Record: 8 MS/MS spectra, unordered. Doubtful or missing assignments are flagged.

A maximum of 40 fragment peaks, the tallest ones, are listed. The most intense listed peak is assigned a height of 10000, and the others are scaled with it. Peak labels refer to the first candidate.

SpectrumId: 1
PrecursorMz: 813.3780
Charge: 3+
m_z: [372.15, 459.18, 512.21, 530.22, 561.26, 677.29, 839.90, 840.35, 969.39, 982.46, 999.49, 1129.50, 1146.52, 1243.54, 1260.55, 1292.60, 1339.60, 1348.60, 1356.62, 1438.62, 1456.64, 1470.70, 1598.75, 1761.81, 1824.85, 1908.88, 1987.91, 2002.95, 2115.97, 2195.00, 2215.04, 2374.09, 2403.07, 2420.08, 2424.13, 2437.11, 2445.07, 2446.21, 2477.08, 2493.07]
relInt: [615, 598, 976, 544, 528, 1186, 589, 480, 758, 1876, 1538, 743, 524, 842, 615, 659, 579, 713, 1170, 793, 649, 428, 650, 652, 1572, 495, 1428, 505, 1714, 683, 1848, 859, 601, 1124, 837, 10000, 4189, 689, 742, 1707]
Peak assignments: nothing assigned
Match: unassigned
Precursor neutral mass: 2437.112 Da

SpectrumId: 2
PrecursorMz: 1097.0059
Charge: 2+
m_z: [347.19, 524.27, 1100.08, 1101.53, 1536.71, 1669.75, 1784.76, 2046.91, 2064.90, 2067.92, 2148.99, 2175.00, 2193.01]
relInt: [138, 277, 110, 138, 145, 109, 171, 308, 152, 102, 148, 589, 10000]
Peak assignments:
m/z 524.27: y(4)
m/z 1669.75: b(14)
m/z 1784.76: b(15) +D
m/z 2046.91: b(17) +YV
m/z 1536.71: b(13)-H2O
m/z 2193.01: precursor
Match: YISLIYTNYEAGKDDYVK + a calcium ion in place of two protons (+37.947 Da) (site open), 40%; or something unlisted, 60%
Precursor neutral mass: 2191.997 Da

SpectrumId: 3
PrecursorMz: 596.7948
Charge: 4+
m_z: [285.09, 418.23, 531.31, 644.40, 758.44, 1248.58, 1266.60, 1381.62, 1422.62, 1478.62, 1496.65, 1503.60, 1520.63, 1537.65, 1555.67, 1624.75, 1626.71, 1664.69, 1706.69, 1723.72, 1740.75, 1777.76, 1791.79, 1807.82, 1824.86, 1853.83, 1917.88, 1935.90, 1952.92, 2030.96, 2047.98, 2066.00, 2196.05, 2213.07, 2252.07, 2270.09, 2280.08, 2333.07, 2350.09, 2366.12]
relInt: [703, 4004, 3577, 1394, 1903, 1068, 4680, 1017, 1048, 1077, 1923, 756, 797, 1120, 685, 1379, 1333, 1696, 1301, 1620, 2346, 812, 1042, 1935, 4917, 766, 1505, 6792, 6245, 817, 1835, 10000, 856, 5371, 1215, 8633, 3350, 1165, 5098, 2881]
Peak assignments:
m/z 418.23: y(4)
m/z 531.31: y(5) +L
m/z 644.40: y(6) +L
m/z 758.44: y(7) +N
m/z 1381.62: y(13)
m/z 1496.65: y(14) +D
m/z 1624.75: y(15) +K
m/z 1824.86: y(17) +SL
m/z 1952.92: y(18) +Q
m/z 2066.00: y(19) +I
m/z 2213.07: y(20) +F
m/z 2270.09: y(21) +G
m/z 1555.67: b(14)
m/z 1626.71: b(15) +A
m/z 1740.75: b(16) +N
m/z 1853.83: b(17) +L
m/z 1478.62: y(14)-H2O
m/z 1807.82: y(17)-NH3
m/z 1935.90: y(18)-NH3
m/z 2047.98: y(19)-H2O
m/z 2196.05: y(20)-NH3
m/z 2252.07: y(21)-H2O
m/z 1537.65: b(14)-H2O
m/z 1723.72: b(16)-NH3
Match: NGFIQSLKDDPSQSANLLAEAK and a potassium ion in place of a proton (+37.956 Da), position not fixed by the fragments, 90%
Precursor neutral mass: 2383.150 Da

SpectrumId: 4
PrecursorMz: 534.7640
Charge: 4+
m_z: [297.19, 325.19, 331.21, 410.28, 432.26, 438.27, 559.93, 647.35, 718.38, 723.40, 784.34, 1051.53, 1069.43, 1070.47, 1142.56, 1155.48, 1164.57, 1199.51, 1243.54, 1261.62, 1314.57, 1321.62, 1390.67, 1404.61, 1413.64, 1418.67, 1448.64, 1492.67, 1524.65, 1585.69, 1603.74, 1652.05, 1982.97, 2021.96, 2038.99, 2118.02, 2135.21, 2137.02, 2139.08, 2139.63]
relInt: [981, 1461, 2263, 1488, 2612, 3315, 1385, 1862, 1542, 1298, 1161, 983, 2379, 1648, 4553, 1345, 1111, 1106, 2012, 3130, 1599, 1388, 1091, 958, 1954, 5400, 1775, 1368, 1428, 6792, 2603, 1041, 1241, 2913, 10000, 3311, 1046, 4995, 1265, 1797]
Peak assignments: nothing assigned
Match: no peptide assigned
Precursor neutral mass: 2135.027 Da

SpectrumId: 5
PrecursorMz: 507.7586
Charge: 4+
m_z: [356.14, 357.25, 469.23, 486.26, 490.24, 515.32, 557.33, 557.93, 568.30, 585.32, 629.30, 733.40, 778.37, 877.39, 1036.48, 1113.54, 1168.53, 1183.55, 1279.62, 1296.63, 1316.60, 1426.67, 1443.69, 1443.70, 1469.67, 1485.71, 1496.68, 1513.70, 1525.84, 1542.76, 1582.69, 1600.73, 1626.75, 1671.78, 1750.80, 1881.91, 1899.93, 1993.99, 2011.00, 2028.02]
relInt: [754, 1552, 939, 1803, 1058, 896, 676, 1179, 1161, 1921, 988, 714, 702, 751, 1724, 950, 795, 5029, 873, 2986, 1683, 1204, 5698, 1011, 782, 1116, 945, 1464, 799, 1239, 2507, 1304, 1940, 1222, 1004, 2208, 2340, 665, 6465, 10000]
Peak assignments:
m/z 357.25: y(3) +PLK
m/z 515.32: y(5) +SA
m/z 1036.48: y(9)
m/z 1183.55: y(10) +F
m/z 1296.63: y(11) +I
m/z 1443.69: y(12) +F
m/z 1542.76: y(13) +V
m/z 1899.93: y(16) +EDL
m/z 486.26: b(4)
m/z 585.32: b(5) +V
m/z 1513.70: b(12)
m/z 1600.73: b(13) +S
m/z 1671.78: b(14) +A
m/z 1881.91: b(16) +PL
m/z 1279.62: y(11)-NH3
m/z 1426.67: y(12)-NH3
m/z 356.14: b(3)-NH3
m/z 469.23: b(4)-NH3
m/z 568.30: b(5)-NH3
m/z 1496.68: b(12)-NH3
m/z 1750.80: b(15)-H2O
m/z 557.33: a(5)
m/z 1485.71: a(12)
m/z 2028.02: precursor
Match: KEDLVFIFWAPESAPLK + a calcium ion in place of two protons (+37.947 Da) (site open), 90%
Precursor neutral mass: 2027.005 Da

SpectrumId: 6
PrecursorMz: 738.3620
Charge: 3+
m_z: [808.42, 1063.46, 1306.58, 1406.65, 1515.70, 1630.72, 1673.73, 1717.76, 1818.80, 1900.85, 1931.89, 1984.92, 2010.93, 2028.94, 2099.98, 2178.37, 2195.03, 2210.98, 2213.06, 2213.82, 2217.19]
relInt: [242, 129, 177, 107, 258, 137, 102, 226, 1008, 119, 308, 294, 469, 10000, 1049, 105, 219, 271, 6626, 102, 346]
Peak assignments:
m/z 808.42: y(8)
m/z 1630.72: y(16)
m/z 1717.76: y(17) +S
m/z 1818.80: y(18) +T
m/z 1931.89: y(19) +I
m/z 2028.94: y(20) +P
m/z 2099.98: y(21) +A
m/z 1063.46: b(10)
m/z 1306.58: b(13) +ATA
m/z 2010.93: y(20)-H2O
m/z 1515.70: b(16)-H2O
m/z 2213.06: precursor
Match: LAPITSDPTEATAVGAVEASFK + a potassium ion in place of a proton (+37.956 Da) (site open), 40%; or something unlisted, 60%
Precursor neutral mass: 2212.064 Da

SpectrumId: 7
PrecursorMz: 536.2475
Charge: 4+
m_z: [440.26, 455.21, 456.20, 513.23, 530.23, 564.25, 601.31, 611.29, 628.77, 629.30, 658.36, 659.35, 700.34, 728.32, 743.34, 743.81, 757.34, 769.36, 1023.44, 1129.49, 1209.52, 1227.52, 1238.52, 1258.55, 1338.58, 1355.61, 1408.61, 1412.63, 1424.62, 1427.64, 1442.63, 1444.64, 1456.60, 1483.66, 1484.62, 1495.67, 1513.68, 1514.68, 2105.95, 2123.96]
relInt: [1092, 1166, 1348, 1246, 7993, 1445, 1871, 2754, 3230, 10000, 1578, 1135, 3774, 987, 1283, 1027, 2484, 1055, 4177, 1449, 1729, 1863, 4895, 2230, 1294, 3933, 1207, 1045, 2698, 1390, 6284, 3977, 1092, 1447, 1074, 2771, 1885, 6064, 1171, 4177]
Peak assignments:
m/z 440.26: y(4)
m/z 658.36: y(6) +AF
m/z 628.77: y(12)^2
m/z 1442.63: y(14) +SV
m/z 1513.68: y(15) +A
m/z 757.34: y(15)^2
m/z 530.23: b(5)
m/z 629.30: b(6) +V
m/z 700.34: b(7) +A
m/z 1355.61: b(14)
m/z 1484.62: b(15) +E
m/z 1238.52: y(12)-H2O
m/z 1338.58: y(13)-NH3
m/z 1424.62: y(14)-H2O
m/z 1495.67: y(15)-H2O
m/z 455.21: b(4)-H2O
m/z 611.29: b(6)-H2O
m/z 769.36: b(8)-H2O
m/z 601.31: a(6)
Match: HTFSGVASVESSSGEAFHVGK with a sodium ion in place of a proton (+21.982 Da); the site is not settled, 40%; or something unlisted, 60%
Precursor neutral mass: 2140.961 Da

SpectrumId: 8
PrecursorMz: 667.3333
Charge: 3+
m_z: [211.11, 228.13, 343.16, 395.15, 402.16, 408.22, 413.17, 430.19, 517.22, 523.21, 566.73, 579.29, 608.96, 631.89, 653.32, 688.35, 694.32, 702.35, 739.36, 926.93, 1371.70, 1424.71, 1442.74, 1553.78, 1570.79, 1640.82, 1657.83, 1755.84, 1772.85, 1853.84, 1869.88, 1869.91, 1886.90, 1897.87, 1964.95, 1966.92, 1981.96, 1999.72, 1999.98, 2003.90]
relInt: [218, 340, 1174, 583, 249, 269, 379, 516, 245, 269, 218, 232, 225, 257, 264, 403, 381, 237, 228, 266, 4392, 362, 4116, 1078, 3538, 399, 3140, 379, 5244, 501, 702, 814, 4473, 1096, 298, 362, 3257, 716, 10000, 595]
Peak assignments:
m/z 408.22: y(3) +FNK
m/z 1371.70: y(12)
m/z 1442.74: y(13) +A
m/z 1570.79: y(14) +Q
m/z 1657.83: y(15) +S
m/z 1772.85: y(16) +D
m/z 1886.90: y(17) +N
m/z 228.13: b(2) +LN
m/z 343.16: b(3) +D
m/z 430.19: b(4) +S
m/z 1424.71: y(13)-H2O
m/z 1553.78: y(14)-NH3
m/z 1640.82: y(15)-NH3
m/z 1755.84: y(16)-NH3
m/z 1869.88: y(17)-NH3
m/z 211.11: b(2)-NH3
m/z 413.17: b(4)-NH3
m/z 1999.98: precursor
m/z 402.16: int. DSQA
Match: LNDSQAPKADAQQN[Ammonia-loss]KFNK, 15%; or LNDSQAPKADAQ[Ammonia-loss]QNKFNK, 10%; or LNDSQAPKADAQQ[Ammonia-loss]NKFNK, 10%; or something unlisted, 65%
Localization is not certain.
Precursor neutral mass: 1998.978 Da

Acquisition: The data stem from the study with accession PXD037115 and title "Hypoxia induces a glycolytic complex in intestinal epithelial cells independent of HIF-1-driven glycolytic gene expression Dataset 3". Organism: Homo sapiens. The study asks how hypoxia promotes glycolysis beyond HIF-1-driven transcription of glycolytic enzymes. Rate-limiting glycolytic enzymes were immunoprecipitated from Caco-2 intestinal epithelial cells kept in normoxia or hypoxia (1% O2), and their interactomes were analysed by mass spectrometry. Protein digestion was performed with trypsin. The instrument in this experiment was Q Exactive. These are deconvoluted peaks, so an ion of higher charge, the precursor included, can appear at its 1+ m/z.